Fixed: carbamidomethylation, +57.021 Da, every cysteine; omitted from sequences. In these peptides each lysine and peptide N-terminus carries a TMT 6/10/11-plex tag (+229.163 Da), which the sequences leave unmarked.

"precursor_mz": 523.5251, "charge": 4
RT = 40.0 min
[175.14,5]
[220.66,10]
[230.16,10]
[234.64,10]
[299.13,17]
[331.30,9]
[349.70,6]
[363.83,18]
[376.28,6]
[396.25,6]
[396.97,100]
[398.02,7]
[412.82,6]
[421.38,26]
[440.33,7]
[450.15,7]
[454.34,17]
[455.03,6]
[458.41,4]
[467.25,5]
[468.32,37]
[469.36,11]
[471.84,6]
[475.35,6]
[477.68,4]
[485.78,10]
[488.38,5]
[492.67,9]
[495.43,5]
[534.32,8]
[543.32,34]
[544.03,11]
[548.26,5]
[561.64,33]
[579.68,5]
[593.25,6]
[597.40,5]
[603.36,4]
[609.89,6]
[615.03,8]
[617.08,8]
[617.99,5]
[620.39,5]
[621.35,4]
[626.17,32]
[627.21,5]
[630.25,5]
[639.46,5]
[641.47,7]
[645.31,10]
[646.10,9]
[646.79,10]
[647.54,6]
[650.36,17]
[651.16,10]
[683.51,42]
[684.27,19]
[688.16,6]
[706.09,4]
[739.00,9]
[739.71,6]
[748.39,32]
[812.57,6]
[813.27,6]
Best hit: THEEDEDVDFKIR (confidence 0.99)
Formula: C85[13C]8H145N21[15N]2O31
Calculated mass: 2090.0686 Da
Mass error: +1.3 ppm
Bonds covered: 11 of 12
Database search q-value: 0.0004
Protein's organism: Pelagomonas calceolata
Stretches of unproven order: K11-I12
Matched peaks:
  175.14 y_1
  645.31 y_3
  396.97 y_4++
  454.34 y_5++
  561.64 y_7++
  626.17 y_8++
  683.51 y_9++
  812.57 y_11++
  331.30 b_1
  468.32 b_2
  234.64 b_2++
  597.40 b_3
  299.13 b_3++
  363.83 b_4++
  421.38 b_5++
  485.78 b_6++
  543.32 b_7++
  650.36 b_9++
  739.00 y_10-H2O++
  534.32 b_7-H2O++
  440.33 a_2
  469.36 b_2 13C

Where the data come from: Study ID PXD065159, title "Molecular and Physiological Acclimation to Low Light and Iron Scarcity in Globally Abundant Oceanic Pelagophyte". The biological material was derived from Pelagomonas calceolata. Sample details: strain: CCMP1756; material: cells; medium: Aquil synthetic seawater; mixed conditions: iron replete, deplete and resupply at high and low light, day and night, plus pooled reference; fraction: 9. Peptides were produced with trypsin as the protease. Mass spectrometer: LTQ Orbitrap Velos. Fragmentation method: CID. Low-resolution MS/MS; allow 0.5 m/z on fragment masses.